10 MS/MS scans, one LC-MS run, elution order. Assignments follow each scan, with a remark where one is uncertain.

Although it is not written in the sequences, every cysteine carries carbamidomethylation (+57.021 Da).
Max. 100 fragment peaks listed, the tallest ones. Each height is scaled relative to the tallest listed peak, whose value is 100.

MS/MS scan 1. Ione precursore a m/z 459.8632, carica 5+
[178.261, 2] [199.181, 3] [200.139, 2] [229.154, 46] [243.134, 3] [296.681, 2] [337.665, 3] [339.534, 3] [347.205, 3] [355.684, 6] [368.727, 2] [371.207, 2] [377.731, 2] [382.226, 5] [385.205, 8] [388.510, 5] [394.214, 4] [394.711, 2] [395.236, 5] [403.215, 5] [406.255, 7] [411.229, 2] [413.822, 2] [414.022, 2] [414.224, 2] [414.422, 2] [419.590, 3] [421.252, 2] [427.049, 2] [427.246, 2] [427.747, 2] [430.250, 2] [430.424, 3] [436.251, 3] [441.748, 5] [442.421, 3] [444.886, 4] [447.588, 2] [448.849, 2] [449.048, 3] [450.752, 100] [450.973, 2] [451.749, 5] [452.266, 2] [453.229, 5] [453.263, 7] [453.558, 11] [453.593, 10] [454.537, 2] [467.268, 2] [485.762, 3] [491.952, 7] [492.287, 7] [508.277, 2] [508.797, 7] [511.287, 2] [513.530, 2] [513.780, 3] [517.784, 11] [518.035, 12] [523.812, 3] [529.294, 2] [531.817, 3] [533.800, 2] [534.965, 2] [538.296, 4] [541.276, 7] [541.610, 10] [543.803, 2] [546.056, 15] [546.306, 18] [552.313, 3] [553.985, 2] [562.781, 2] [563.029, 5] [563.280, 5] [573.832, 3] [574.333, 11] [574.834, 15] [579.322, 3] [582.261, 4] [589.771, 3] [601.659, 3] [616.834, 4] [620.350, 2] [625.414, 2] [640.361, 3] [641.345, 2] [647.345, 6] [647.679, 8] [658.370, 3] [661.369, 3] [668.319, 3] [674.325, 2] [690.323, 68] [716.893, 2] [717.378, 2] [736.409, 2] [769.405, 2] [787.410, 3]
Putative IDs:
1. IIKHAEELKESPGVPKVRTY at M+1 (confidence 0.85)
Labelled peaks:
- 647.679: y17+++ M+1
- 492.287: y13+++ M+1
- 508.797: y9++
- 491.952: y13+++
- 647.345: y17+++
- 382.226: y6++
- 616.834: y11++
- 538.296: y4
- 339.534: y9+++
- 199.181: a2
- 531.817: b9++
- 552.313: y10++
- 601.659: y16+++
- 411.229: b7++
- 534.965: y14+++
- 511.287: b14+++
- 543.803: y10-NH3++
- 716.893: b13++

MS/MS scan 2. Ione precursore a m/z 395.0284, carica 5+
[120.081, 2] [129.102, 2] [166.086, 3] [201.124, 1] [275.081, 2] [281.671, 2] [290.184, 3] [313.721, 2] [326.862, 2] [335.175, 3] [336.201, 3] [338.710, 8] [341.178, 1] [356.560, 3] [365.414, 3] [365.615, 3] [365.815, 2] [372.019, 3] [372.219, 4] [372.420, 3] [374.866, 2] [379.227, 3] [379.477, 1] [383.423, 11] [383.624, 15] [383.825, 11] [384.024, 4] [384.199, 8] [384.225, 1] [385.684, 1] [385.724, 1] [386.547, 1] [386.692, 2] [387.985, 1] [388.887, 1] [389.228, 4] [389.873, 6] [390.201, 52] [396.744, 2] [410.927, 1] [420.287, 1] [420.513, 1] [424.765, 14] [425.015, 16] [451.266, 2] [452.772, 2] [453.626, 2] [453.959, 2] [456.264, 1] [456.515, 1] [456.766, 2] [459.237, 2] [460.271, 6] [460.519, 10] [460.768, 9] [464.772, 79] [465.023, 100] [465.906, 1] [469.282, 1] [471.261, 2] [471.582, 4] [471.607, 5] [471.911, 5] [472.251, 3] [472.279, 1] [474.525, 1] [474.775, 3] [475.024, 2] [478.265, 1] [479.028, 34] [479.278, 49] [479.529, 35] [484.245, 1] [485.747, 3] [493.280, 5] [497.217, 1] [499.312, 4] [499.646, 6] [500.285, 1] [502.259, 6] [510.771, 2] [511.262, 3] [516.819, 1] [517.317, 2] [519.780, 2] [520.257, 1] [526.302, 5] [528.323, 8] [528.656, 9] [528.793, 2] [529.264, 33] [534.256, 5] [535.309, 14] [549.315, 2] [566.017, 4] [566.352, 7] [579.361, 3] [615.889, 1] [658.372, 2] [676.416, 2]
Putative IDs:
1. GGCLSHKVVKERIIRAF at M+1 (confidence 0.90)
Labelled peaks:
- 383.624: y16^5 M+1
- 383.825: y16^5 M+2
- 383.423: y16^5
- 528.656: y13+++ M+1
- 528.323: y13+++
- 566.352: y9++
- 499.646: y12+++ M+1
- 493.280: precursor++++
- 499.312: y12+++
- 566.017: y14+++
- 372.219: y15^5 M+1
- 384.024: y16^5 M+3
- 166.086: y1
- 372.019: y15^5
- 372.420: y15^5 M+2
- 275.081: b3
- 120.081: immonium F
- 453.959: y11+++ M+1
- 452.772: y7++
- 453.626: y11+++
- 517.317: y8++ M+1
- 615.889: y10++
- 516.819: y8++
- 410.927: y10+++

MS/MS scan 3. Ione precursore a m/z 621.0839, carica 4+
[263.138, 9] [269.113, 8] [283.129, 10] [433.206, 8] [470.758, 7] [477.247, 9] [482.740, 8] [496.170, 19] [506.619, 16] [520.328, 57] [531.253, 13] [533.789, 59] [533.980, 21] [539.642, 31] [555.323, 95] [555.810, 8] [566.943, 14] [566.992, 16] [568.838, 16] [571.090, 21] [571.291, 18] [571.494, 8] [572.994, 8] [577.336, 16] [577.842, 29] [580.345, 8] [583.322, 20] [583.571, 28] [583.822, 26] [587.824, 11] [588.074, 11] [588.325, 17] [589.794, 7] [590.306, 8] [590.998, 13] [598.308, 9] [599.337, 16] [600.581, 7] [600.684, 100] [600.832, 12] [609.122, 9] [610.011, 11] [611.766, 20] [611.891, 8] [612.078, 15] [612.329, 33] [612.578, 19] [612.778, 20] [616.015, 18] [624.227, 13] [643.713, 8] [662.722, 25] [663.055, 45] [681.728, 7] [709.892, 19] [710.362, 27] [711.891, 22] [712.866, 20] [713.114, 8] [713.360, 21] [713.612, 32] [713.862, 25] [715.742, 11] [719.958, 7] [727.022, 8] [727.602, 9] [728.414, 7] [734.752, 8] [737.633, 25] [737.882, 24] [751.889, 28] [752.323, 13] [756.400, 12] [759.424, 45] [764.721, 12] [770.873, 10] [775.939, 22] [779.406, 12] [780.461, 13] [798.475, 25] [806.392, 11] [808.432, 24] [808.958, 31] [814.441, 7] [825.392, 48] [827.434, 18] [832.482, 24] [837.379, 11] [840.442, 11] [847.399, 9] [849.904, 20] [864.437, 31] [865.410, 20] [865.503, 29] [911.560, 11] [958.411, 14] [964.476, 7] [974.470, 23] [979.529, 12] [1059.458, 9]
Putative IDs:
1. KVGAPARVGAVAPEDVVIKAGGTGM(+15.99)D (confidence 0.90)
Labelled peaks:
- 663.055: b21+++ M+1
- 759.424: b16++
- 539.642: b17+++
- 808.958: b17++
- 865.503: b18++
- 662.722: b21+++
- 865.410: y9
- 709.892: b15++
- 496.170: y5
- 506.619: b16+++
- 577.336: b18+++
- 752.323: y8
- 624.227: y7
- 847.399: y9-H2O
- 643.713: b20+++
- 482.740: y10++
- 433.206: y9++
- 964.476: y10
- 589.794: y12++
- 681.728: b22+++

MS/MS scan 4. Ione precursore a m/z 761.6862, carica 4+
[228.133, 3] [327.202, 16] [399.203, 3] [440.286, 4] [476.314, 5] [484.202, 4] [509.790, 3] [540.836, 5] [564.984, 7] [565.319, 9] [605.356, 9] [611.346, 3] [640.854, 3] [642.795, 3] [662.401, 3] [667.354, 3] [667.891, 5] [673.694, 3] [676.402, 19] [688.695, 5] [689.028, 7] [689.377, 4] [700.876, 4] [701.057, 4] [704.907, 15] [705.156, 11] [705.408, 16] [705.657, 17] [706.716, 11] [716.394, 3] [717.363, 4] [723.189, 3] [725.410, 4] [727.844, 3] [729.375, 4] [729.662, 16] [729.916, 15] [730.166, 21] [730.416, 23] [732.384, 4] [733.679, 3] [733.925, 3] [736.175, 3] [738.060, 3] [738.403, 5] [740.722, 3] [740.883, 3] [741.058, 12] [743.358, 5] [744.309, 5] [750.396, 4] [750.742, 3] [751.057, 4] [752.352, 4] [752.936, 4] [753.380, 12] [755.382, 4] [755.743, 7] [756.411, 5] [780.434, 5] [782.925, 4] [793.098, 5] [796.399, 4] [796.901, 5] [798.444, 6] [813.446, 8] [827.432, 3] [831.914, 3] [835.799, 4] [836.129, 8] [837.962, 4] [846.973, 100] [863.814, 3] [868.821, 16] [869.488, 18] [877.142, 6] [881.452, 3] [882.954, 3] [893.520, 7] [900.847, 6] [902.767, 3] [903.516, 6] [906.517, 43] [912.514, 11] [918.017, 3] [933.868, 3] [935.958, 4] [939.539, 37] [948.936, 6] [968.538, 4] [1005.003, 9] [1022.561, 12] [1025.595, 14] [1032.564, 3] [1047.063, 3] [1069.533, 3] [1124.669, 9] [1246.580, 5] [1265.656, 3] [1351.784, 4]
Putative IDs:
1. NLVIVKKGEQELPGLTDEEKPRIRGPK (confidence 0.90)
Labelled peaks:
- 846.973: y15++
- 906.517: y24+++
- 939.539: y25+++
- 676.402: b12++
- 705.657: y25++++ M+3
- 327.202: b3
- 868.821: y23+++
- 705.408: y25++++ M+2
- 704.907: y25++++
- 705.156: y25++++ M+1
- 565.319: y15+++ M+1
- 605.356: y10++
- 836.129: y22+++ M+1
- 564.984: y15+++
- 798.444: y14++
- 903.516: y16++
- 476.314: y8++
- 667.891: b12-NH3++
- 540.836: y9++
- 793.098: y21+++
- 440.286: b4
- 750.396: y20+++
- 1351.784: b12
- 837.962: y15-H2O++
- 835.799: y22+++
- 918.017: b17++
- 611.346: b11-NH3++
- 1047.063: b19++
- 228.133: b2

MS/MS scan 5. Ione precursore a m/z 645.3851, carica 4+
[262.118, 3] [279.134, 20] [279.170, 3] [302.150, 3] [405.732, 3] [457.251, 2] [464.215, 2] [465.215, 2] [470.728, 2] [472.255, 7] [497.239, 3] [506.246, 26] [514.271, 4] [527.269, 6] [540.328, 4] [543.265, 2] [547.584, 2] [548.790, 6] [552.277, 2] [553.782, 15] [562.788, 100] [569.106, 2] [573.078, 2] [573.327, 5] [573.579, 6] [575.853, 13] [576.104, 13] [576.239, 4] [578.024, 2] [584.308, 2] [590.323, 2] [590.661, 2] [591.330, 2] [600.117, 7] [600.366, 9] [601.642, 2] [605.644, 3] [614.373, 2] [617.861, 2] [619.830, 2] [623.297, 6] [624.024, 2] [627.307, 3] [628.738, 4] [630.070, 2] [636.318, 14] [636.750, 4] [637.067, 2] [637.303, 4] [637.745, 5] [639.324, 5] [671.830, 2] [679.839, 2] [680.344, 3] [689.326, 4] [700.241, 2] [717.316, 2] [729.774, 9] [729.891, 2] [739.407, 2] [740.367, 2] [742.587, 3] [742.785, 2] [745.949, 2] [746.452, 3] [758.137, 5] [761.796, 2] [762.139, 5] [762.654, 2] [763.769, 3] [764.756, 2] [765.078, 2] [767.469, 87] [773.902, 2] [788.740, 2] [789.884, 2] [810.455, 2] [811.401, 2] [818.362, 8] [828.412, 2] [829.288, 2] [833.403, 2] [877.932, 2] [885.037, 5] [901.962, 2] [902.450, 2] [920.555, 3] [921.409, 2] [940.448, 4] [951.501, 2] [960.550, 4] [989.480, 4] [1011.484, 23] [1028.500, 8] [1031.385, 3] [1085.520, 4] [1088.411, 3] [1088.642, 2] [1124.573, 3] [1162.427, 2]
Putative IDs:
1. RGATQPKAPKITQIKIERGLIPY (confidence 0.90)
Labelled peaks:
- 767.469: b21+++
- 279.134: y2
- 729.774: b20+++
- 885.037: y15++
- 514.271: b5
- 540.328: b15+++
- 960.550: y8
- 746.452: b14++ M+1
- 920.555: y16++
- 405.732: b8++
- 745.949: b14++
- 578.024: b16+++
- 1088.642: y9
- 810.455: b8

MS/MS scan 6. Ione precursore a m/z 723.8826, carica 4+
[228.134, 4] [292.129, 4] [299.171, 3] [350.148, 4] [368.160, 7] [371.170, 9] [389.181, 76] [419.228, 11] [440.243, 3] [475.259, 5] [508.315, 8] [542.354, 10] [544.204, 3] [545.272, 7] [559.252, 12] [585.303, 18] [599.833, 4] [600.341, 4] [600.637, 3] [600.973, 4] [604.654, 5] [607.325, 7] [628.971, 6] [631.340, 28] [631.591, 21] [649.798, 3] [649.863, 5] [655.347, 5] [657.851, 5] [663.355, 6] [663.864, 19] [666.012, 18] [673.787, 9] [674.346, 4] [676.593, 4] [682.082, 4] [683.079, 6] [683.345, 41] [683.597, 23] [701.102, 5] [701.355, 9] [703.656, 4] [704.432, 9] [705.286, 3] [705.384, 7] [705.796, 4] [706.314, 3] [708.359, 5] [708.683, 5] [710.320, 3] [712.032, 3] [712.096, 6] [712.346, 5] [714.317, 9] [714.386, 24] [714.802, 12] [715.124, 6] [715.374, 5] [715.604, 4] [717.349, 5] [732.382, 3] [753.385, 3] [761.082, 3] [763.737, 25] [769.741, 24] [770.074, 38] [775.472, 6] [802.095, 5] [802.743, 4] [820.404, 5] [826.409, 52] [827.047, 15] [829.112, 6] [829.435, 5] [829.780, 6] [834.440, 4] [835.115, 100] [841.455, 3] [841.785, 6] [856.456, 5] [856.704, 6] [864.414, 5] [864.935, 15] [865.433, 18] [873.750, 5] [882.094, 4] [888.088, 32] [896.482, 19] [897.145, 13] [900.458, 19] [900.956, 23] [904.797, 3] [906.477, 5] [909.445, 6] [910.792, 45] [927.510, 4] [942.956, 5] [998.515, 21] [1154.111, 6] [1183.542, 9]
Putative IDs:
1. WAERKSEAEAAAASKAAAPVPTLPVPSW at M+1 (confidence 0.90)
Labelled peaks:
- 835.115: b25+++
- 389.181: y3
- 770.074: b23+++ M+1
- 769.741: b23+++
- 900.956: b18++ M+1
- 998.515: b20++
- 900.458: b18++
- 896.482: y8
- 865.433: b17++ M+1
- 666.012: b20+++
- 585.303: y5
- 864.935: b17++
- 371.170: y3-H2O
- 508.315: internal-PVPTL
- 1154.111: b23++
- 802.095: b24+++
- 600.973: b18+++ M+1
- 292.129: y2
- 600.637: b18+++

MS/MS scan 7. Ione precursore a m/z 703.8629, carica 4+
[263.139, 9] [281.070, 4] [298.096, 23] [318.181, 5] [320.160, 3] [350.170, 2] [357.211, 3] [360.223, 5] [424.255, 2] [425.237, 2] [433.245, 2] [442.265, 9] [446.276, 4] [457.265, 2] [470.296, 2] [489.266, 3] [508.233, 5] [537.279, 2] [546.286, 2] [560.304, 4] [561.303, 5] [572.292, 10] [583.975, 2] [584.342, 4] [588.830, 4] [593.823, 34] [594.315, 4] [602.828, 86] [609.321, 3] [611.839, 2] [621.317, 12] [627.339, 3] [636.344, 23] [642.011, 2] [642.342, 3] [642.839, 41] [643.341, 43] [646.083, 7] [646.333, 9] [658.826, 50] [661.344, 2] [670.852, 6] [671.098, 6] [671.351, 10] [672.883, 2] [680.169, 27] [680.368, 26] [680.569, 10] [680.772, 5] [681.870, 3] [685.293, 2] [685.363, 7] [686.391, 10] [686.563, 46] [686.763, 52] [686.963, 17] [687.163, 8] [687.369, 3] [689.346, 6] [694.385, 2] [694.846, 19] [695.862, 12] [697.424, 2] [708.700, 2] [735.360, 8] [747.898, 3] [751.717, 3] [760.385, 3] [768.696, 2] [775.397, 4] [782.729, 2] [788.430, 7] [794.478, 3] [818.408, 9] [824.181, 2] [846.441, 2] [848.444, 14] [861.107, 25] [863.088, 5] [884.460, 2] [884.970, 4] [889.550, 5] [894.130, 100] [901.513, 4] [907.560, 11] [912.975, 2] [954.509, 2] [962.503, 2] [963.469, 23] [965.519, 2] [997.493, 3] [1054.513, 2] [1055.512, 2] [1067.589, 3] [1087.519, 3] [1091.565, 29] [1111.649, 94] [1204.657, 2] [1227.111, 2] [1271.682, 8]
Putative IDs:
1. GGKANPTADDVNKILSSVGVEAEAEKVN (confidence 0.65)
Labelled peaks:
- 894.130: b27+++
- 861.107: b26+++
- 818.408: b25+++
- 263.139: b6++
- 689.346: y6
- 360.223: y3
- 560.304: y5
- 775.397: b24+++
- 884.970: y17-H2O++
- 489.266: y4
- 760.385: y7
- 751.717: b23+++
- 642.342: b20+++ M+1
- 747.898: b15++
- 884.460: b18++
- 962.503: b20++
- 1227.111: b25++
- 642.011: b20+++
- 708.700: b22+++
- 912.975: b19++

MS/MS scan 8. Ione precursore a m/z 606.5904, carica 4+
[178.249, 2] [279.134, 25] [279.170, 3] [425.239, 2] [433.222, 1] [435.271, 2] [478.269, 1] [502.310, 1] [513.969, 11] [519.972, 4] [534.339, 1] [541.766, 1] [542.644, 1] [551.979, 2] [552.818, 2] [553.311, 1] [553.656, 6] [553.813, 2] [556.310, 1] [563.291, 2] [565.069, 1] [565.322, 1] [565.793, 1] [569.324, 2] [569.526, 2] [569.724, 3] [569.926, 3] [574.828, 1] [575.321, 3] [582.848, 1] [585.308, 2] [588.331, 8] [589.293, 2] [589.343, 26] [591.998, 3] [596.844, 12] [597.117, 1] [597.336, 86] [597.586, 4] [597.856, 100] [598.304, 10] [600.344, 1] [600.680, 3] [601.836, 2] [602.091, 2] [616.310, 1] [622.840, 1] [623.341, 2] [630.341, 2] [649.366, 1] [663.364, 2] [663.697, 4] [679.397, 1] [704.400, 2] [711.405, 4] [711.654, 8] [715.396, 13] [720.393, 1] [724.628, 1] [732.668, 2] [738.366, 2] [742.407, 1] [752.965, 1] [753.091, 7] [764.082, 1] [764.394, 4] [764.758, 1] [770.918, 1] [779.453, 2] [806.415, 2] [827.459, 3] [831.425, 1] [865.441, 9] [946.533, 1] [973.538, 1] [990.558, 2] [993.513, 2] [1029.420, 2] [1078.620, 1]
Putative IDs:
1. M(+15.99)KGKESKVAVIVATVTDDVRLF at M+1 (confidence 0.90)
Labelled peaks:
- 715.396: b20+++
- 865.441: y7
- 753.091: b21+++
- 553.656: b16+++
- 764.394: y6
- 519.972: b15+++
- 663.697: b19+++ M+1
- 591.998: b17+++
- 279.170: y2
- 630.341: b18+++
- 601.836: precursor-H2O++++
- 663.364: b19+++
- 435.271: y3
- 779.453: b15++
- 602.091: precursor-H2O++++ M+1
- 649.366: y5
- 534.339: y4
- 433.222: y7++
- 679.397: b13++

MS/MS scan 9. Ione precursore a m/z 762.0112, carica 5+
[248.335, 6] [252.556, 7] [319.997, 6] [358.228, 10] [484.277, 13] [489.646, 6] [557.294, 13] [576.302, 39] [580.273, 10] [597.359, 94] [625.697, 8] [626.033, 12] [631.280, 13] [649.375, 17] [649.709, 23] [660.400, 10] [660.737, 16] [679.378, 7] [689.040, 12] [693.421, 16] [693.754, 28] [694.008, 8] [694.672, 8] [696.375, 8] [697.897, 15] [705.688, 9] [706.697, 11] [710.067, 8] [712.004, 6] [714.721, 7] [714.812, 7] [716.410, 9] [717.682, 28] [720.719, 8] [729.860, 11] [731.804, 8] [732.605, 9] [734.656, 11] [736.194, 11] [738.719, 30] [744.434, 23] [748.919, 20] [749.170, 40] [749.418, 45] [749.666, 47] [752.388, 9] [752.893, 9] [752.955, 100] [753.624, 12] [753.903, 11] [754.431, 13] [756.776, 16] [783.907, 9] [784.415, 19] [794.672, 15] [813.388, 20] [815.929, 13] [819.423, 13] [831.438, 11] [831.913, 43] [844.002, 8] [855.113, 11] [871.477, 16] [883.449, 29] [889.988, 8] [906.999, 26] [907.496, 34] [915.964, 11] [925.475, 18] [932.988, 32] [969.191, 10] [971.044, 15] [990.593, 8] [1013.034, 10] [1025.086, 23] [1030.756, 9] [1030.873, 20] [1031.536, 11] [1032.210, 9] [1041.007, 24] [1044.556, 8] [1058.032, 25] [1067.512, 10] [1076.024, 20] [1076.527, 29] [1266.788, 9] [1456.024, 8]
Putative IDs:
1. ANREQVDAARAELAAAQVKASQAAAALLDADKRVAEL at M+1 (confidence 0.90)
Labelled peaks:
- 907.496: y18++ M+1
- 932.988: b18++
- 883.449: b17++
- 906.999: y18++
- 813.388: b7
- 1030.873: b31+++
- 784.415: b15++ M+1
- 871.477: y17++
- 971.044: y19++
- 819.423: b16++
- 855.113: b26+++
- 831.438: b25+++
- 358.228: y6++
- 783.907: b15++

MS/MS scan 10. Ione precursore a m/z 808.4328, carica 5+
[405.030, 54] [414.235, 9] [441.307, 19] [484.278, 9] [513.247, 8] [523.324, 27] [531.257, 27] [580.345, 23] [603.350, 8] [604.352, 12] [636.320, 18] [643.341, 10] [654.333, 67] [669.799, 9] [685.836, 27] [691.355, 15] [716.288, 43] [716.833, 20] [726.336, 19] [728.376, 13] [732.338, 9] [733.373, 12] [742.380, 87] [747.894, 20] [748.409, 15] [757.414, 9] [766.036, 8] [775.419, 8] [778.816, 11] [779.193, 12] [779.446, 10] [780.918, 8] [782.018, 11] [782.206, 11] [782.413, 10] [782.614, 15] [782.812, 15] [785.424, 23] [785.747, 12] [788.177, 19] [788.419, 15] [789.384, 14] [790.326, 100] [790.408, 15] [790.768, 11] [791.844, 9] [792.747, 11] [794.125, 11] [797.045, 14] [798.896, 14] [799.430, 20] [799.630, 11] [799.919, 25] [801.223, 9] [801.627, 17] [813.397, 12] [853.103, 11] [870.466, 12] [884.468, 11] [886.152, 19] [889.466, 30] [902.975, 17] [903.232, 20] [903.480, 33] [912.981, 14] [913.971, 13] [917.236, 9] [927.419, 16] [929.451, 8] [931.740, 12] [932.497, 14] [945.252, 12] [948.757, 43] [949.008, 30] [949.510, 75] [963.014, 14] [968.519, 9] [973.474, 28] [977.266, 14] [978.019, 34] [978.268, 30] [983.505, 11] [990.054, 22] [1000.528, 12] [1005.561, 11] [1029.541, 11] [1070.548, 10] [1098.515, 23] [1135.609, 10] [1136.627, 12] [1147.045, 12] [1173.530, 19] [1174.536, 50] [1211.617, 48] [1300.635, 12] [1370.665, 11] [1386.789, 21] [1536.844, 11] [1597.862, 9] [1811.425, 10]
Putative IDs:
1. GGKANPTADDVNKILSSVGVEAEAEKVNKLISELEGKNL at M+1 (confidence 0.45)
Labelled peaks:
- 949.510: y17-NH3++ M+1
- 949.008: y17-NH3++
- 889.466: y8
- 785.424: y37^5
- 747.894: b15++
- 886.152: y25+++
- 927.419: b10
- 691.355: b14++
- 912.981: b19++
- 884.468: b18++
- 1135.609: y21++
- 782.413: b16-H2O++
- 414.235: y4-NH3
- 757.414: y21+++

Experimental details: Source species: Chlamydomonas reinhardtii. Co-fractionation and crosslinking mass spectrometry to discover conserved protein complexes in Chlamydomonas reinhardtii. A native cell extract was separated by size exclusion chromatography. Each fraction was crosslinked with DSSO and digested with trypsin or chymotrypsin, and each digest was run twice. Sample details: run type: fraction series; strain: UTEX 90; material: whole-cell native extract; treatment: DSSO crosslinking (0.5 mM, 1 hour); extract: size exclusion chromatography fraction of native extract; fraction: SEC fraction 6. The sample was digested using chymotrypsin. The mass spectrometer used was Orbitrap Fusion Lumos, with CID as the fragmentation method.